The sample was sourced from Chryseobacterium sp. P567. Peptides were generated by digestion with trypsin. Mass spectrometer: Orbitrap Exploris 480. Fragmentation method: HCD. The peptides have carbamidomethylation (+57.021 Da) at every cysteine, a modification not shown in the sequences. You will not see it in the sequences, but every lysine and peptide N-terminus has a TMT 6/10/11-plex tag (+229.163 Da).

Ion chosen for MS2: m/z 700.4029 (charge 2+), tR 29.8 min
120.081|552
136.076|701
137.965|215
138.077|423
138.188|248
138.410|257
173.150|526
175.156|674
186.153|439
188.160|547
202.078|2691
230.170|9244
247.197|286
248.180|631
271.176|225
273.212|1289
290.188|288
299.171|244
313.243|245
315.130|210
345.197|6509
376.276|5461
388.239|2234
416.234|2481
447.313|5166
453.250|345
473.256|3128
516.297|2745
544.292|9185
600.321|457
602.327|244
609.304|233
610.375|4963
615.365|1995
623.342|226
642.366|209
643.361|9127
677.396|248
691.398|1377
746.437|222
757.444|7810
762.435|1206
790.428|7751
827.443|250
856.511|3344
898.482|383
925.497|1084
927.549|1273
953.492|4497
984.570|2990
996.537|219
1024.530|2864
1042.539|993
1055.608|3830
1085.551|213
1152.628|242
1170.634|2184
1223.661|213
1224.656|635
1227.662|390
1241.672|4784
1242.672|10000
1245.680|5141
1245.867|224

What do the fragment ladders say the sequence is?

For the precursor at m/z 700.4029 in charge state 2+, the neutral mass is 1398.791 Da.

The y series is read from the C-terminus and starts from water plus a proton (19.018):
y1 376.276: +357.258 = K(+229.16)
y2 447.313: +71.037 = A
y3 610.375: +163.062 = Y
y4 757.444: +147.069 = F
y5 856.511: +99.067 = V
y6 927.549: +71.038 = A
y7 984.570: +57.021 = G
y8 1055.608: +71.038 = A
MH+ exceeds the last y ion by 344.19, corresponding to D with the terminal +229.16

b ions in order from the N-terminus, measured from a proton (1.007):
b1 345.197: +344.190 = D with the terminal +229.16
b2 416.234: +71.037 = A
b3 473.256: +57.022 = G
b4 544.292: +71.036 = A
b5 643.361: +99.069 = V
b6 790.428: +147.067 = F
b7 953.492: +163.064 = Y
b8 1024.530: +71.038 = A
Step from the final b ion to the whole peptide (MH+ - H2O): 357.26 = K(+229.16)

The spectrum is assigned to DAGAVFYAK, calculated mass 1398.791 Da.

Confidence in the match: 0.99
Peak assignments:
y1	376.276
y2	447.313
y3	610.375
y4	757.444
y5	856.511
y6	927.549
y7	984.570
y8	1055.608
b1	345.197
b2	416.234
b3	473.256
b4	544.292
b5	643.361
b6	790.428
b7	953.492
b8	1024.530
a2	388.239
a4	516.297
a5	615.365
a6	762.435
a7	925.497
a8	996.537
precursor-H2O 2+	691.398
int(AGAV)	299.171
immonium F	120.081
immonium Y	136.076
intact tag	230.170